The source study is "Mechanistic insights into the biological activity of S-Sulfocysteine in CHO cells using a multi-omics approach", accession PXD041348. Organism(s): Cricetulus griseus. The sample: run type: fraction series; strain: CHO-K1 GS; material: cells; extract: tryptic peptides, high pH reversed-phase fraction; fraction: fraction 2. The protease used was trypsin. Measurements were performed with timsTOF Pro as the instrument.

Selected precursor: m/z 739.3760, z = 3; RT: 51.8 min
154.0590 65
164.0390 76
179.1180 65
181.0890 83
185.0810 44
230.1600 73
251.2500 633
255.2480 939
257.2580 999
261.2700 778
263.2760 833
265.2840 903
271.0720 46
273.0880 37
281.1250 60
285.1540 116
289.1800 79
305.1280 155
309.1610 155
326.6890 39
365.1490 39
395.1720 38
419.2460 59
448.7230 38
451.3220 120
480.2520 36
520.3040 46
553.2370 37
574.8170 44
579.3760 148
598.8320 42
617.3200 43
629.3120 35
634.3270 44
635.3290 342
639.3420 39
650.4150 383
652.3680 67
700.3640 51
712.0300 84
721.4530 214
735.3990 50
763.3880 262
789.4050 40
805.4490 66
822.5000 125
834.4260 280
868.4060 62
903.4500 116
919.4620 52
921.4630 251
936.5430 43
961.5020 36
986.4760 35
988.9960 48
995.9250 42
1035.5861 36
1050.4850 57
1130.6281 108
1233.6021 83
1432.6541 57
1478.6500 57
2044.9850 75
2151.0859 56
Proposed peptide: [TMTpro]-NTDQASM[Oxidation]PDNTAAQK[TMTpro] [99%]
Formula: C78[13C]14H152N22[15N]4O34S | Share of listed intensity explained: 25% | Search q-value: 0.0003 | Stretches of unproven order: N1-T2, P8-D9
Explained peaks: y3 650.4150; b3 635.3290; b5 834.4260; b4 763.3880; b6 921.4630; y4 721.4530; y2 579.3760; y5 822.5000; y1 451.3220; b6-H2O 903.4500; b7-H2O 1050.4850; b11-NH3 1478.6500; a4 735.3990; b2 520.3040; y8^2+ 574.8170; y6 936.5430; b3-H2O 617.3200